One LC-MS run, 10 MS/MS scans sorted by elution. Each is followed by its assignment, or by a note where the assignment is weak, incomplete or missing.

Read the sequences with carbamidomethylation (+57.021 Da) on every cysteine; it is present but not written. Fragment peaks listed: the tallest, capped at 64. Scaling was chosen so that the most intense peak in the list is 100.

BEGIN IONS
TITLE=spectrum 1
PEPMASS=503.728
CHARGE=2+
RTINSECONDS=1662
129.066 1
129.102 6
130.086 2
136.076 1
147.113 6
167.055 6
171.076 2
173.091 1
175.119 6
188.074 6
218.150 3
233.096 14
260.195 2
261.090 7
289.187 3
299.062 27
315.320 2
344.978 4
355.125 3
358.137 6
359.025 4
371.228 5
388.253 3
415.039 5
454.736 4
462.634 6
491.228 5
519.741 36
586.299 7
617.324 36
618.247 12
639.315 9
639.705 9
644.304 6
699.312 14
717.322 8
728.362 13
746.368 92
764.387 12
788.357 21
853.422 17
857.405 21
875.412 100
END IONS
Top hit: MEENDQLK, 99%
Formula: C40H67N11O17S | Bond coverage: 6 of 7 | Organism: Homo sapiens
Fragment assignments: 129.102 [y(1)-H2O], 130.086 [y(1)-NH3], 147.113 [y(1)], 233.096 [a(2)], 260.195 [y(2)], 261.090 [b(2)], 358.137 [internal-NDQ], 371.228 [y(3)-NH3], 388.253 [y(3)], 617.324 [y(5)], 728.362 [y(6)-H2O], 746.368 [y(6)], 857.405 [y(7)-H2O], 875.412 [y(7)]

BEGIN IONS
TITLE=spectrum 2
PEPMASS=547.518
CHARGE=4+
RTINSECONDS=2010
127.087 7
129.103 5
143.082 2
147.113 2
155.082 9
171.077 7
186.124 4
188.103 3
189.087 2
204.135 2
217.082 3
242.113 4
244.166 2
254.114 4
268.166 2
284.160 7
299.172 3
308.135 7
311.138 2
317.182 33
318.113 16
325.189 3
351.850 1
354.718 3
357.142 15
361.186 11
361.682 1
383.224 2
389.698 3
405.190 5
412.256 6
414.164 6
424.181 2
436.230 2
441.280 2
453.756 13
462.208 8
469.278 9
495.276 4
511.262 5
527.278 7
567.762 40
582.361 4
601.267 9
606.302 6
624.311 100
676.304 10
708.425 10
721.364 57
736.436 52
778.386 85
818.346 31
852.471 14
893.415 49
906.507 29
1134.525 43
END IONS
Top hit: GPLGKP(ox)GLP(ox)GM(ox)P(ox)GADGPP(ox)GHP(ox)GK, 70% / GP(ox)LGKPGLP(ox)GM(ox)P(ox)GADGPP(ox)GHP(ox)GK, 5%
Fragment assignments (first sequence): 127.087 [a(2)], 129.103 [y(1)-H2O], 143.082 [internal-P(ox)G-CO], 147.113 [y(1)], 155.082 [b(2)], 171.077 [internal-P(ox)G], 186.124 [y(2)-H2O], 204.135 [y(2)], 242.113 [internal-P(ox)GA], 268.166 [b(3)], 284.160 [internal-P(ox)GL], 299.172 [y(3)-H2O], 308.135 [internal-P(ox)GH], 317.182 [y(3)], 318.113 [internal-P(ox)GM(ox)], 325.189 [b(4)], 357.142 [internal-P(ox)GAD], 361.186 [y(7)^2], 389.698 [y(8)^2], 405.190 [internal-PP(ox)GH], 412.256 [internal-LGKP(ox)], 414.164 [internal-P(ox)GADG], 436.230 [y(4)-H2O], 453.756 [b(10)^2], 511.262 [y(5)], 527.278 [b(11)^2], 567.762 [y(12)^2], 601.267 [internal-P(ox)GLP(ox)GM(ox)], 624.311 [y(6)], 721.364 [y(7)], 736.436 [b(8)], 778.386 [y(8)], 893.415 [y(9)], 906.507 [b(10)], 1134.525 [y(12)]

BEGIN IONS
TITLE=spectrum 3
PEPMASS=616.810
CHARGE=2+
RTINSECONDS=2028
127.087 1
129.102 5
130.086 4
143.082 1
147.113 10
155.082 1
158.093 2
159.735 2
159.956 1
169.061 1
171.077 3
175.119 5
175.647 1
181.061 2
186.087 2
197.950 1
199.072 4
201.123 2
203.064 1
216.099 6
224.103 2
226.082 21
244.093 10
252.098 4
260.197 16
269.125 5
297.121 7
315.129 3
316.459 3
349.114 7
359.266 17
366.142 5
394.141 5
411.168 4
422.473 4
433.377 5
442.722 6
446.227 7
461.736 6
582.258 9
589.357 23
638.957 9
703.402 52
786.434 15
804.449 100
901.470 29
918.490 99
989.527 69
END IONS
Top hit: ENANTNTEVLK, 99%
Formula: C50H85N15O21 | Bond coverage: 8 of 10
Fragment assignments: 129.102 [y(1)-H2O], 130.086 [y(1)-NH3], 147.113 [y(1)], 158.093 [internal-NA-CO], 186.087 [internal-NA], 216.099 [a(2)], 226.082 [b(2)-H2O], 244.093 [b(2)], 260.197 [y(2)], 297.121 [b(3)-H2O], 315.129 [b(3)], 359.266 [y(3)], 411.168 [b(4)-H2O], 589.357 [y(5)], 703.402 [y(6)], 786.434 [y(7)-H2O], 804.449 [y(7)], 901.470 [y(8)-NH3], 918.490 [y(8)], 989.527 [y(9)]

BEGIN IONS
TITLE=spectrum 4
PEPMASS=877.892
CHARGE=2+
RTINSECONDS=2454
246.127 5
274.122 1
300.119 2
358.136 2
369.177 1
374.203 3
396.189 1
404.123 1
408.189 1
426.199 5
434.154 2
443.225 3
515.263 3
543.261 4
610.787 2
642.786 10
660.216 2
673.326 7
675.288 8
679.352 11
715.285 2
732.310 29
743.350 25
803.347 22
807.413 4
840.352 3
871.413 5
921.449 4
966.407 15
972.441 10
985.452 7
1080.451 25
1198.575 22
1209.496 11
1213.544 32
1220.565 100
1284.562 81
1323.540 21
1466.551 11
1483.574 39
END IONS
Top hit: GENGLP(ox)GENGAP(ox)GPM(ox)GPR, 20% / GENGLP(ox)GENGAP(ox)GP(ox)MGPR, 10% / GENGLP(ox)GENGAP(ox)GPMGP(ox)R, 10%
Fragment assignments (first sequence): 300.119 [internal-P(ox)GE], 358.136 [b(4)], 610.787 [y(13)-CH4SO^2], 642.786 [y(13)^2], 679.352 [y(7)-CH4SO], 743.350 [y(7)], 807.413 [y(9)-CH4SO], 871.413 [y(9)], 921.449 [y(10)-CH4SO], 985.452 [y(10)], 1220.565 [y(13)-CH4SO], 1284.562 [y(13)]

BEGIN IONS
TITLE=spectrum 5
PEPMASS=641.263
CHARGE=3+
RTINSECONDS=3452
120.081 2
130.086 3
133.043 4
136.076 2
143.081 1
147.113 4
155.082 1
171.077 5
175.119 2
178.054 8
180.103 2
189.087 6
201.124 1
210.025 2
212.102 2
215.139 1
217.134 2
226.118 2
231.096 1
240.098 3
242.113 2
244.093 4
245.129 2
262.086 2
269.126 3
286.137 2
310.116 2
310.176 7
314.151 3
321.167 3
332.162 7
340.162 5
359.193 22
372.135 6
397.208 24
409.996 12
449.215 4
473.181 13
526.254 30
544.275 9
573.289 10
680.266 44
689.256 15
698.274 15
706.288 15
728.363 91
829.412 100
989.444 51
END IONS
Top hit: NPCTSEQN(deam)CTSPFSYK isolated at M+1, 65% / NPCTSEQ(deam)NCTSPFSYK isolated at M+1, 20%
Organism: Homo sapiens
Fragment assignments (first sequence): 120.081 [imm(F)], 130.086 [y(1)-NH3], 133.043 [imm(C(cam))], 136.076 [imm(Y)], 147.113 [y(1)], 171.077 [internal-TS-H2O], 189.087 [internal-TS], 212.102 [b(2)], 217.134 [internal-PF-CO], 244.093 [internal-QN(deam)], 245.129 [internal-PF], 262.086 [internal-CT], 286.137 [internal-TSP], 310.176 [y(2)], 314.151 [internal-SPF-H2O], 321.167 [y(5)^2], 332.162 [internal-SPF], 372.135 [b(3)], 397.208 [y(3)], 473.181 [b(4)], 544.275 [y(4)], 689.256 [b(6)], 728.363 [y(6)], 829.412 [y(7)], 989.444 [y(8)]

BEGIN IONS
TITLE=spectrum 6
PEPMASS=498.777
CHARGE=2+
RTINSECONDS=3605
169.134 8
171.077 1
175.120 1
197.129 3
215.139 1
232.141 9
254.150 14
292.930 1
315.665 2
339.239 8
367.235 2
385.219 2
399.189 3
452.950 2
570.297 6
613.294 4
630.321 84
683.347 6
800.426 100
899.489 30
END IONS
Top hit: VPGLDPDRK, 50%
Fragment assignments: 169.134 [a(2)], 197.129 [b(2)], 254.150 [b(3)], 315.665 [y(5)^2], 339.239 [a(4)], 367.235 [b(4)], 613.294 [y(5)-NH3], 630.321 [y(5)], 800.426 [y(7)]

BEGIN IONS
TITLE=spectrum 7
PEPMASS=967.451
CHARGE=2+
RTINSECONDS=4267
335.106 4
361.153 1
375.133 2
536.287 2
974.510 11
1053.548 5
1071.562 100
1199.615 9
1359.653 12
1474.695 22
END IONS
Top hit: TVCVDCQPPAMNSVSLR, 90%
Formula: C78H132N24O27S3 | Bond coverage: 6 of 16 | Organism: Homo sapiens
Fragment assignments: 361.153 [b(3)], 375.133 [internal-CVD], 536.287 [y(10)^2], 974.510 [y(9)], 1053.548 [y(10)-H2O], 1071.562 [y(10)], 1199.615 [y(11)], 1359.653 [y(12)], 1474.695 [y(13)]

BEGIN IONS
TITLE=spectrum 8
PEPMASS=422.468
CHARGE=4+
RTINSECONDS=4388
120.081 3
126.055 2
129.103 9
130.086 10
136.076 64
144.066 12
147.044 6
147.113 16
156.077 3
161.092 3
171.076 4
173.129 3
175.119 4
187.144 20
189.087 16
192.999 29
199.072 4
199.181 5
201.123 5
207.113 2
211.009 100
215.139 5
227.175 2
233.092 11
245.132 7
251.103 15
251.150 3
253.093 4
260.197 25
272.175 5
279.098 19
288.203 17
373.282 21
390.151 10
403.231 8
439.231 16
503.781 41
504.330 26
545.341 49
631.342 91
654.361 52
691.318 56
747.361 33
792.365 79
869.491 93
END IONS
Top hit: YN(deam)TSTLHHDIMLLK, 90%
Formula: C75H119N19O23S | Bond coverage: 7 of 13 | Organism: Homo sapiens
Fragment assignments: 129.103 [y(1)-H2O], 130.086 [y(1)-NH3], 136.076 [imm(Y)], 147.113 [y(1)], 187.144 [y(3)^2], 251.103 [a(2)], 260.197 [y(2)], 279.098 [b(2)], 373.282 [y(3)], 390.151 [internal-HHD], 439.231 [internal-STLH], 503.781 [y(8)^2], 654.361 [y(11)^2], 869.491 [y(7)]

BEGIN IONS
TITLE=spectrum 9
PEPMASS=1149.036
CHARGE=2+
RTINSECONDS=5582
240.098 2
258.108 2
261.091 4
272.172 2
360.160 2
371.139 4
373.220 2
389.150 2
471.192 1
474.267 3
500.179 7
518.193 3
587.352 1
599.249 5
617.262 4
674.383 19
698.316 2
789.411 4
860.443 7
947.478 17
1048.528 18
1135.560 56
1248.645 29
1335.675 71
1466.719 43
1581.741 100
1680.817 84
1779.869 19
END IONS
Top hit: EQMEVVN(deam)MSLSTSADSLTTPR, 90%
Formula: C93H157N25O38S2 | Bond coverage: 18 of 20 | Organism: Homo sapiens
Fragment assignments: 240.098 [b(2)-H2O], 258.108 [b(2)], 261.091 [internal-ME], 272.172 [y(2)], 360.160 [internal-MEV], 371.139 [b(3)-H2O], 373.220 [y(3)], 389.150 [b(3)], 474.267 [y(4)], 500.179 [b(4)-H2O], 518.193 [b(4)], 587.352 [y(5)], 599.249 [b(5)-H2O], 617.262 [b(5)], 674.383 [y(6)], 698.316 [b(6)-H2O], 789.411 [y(7)], 860.443 [y(8)], 947.478 [y(9)], 1048.528 [y(10)], 1135.560 [y(11)], 1248.645 [y(12)], 1335.675 [y(13)], 1466.719 [y(14)], 1581.741 [y(15)], 1680.817 [y(16)], 1779.869 [y(17)]

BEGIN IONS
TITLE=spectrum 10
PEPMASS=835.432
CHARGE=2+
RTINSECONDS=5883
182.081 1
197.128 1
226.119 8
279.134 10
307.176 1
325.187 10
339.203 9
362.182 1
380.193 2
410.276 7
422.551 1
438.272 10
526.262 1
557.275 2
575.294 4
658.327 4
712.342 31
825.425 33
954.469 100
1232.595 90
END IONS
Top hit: VPQIPFGSSVHIEPY, 90%
Formula: C79H116N18O22 | Bond coverage: 6 of 14 | Organism: Homo sapiens
Fragment assignments: 182.081 [y(1)], 197.128 [b(2)], 279.134 [y(2)], 307.176 [b(3)-H2O], 325.187 [b(3)], 339.203 [internal-PQI], 362.182 [internal-HIE-H2O], 380.193 [internal-HIE], 410.276 [a(4)], 438.272 [b(4)], 658.327 [y(5)], 1232.595 [y(11)]

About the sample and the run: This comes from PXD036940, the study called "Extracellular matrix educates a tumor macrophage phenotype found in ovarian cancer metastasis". This sample is of Homo sapiens origin. Conditions of this sample: clinical group: ovarian cancer metastasis; extract: ECM enrichment, urea solubilization, trypsin digest. Digested with trypsin. Tandem mass spectra were obtained on Q Exactive.